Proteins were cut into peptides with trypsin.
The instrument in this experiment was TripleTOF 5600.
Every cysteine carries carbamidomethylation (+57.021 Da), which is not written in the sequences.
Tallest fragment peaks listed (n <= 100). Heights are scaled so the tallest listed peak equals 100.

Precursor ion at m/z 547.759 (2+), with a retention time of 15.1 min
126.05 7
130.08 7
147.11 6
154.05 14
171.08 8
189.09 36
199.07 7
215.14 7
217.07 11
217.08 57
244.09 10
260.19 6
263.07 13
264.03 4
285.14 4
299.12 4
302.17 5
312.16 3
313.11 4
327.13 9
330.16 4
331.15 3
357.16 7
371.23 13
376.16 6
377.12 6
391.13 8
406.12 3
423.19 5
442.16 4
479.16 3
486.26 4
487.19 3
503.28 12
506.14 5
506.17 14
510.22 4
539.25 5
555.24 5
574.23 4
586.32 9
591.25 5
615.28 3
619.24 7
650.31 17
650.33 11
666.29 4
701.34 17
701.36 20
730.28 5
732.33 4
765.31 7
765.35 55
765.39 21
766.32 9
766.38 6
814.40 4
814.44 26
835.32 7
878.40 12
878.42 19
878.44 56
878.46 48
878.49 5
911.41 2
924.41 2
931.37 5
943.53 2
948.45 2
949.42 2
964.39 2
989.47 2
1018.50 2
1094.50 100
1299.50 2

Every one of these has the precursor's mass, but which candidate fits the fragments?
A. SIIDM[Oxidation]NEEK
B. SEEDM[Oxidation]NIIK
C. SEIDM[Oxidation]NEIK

C

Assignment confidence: near certain
Matched peaks:
147.11  y1 +K
260.19  y2 +I
503.28  y4 +NE
650.31  y5 +M[Oxidation]
765.35  y6 +D
878.44  y7 +I
217.08  b2 +SE
330.16  b3 +I
835.32  b7
130.08  y1-NH3
371.23  y3-H2O
486.26  y4-NH3
586.32  y5-CH4SO
814.44  y7-CH4SO
989.47  y8-H2O
199.07  b2-H2O
574.23  b5-H2O
931.37  b8-NH3
189.09  a2
302.17  a3
377.12  internal DM[Oxidation]N
391.13  internal M[Oxidation]NE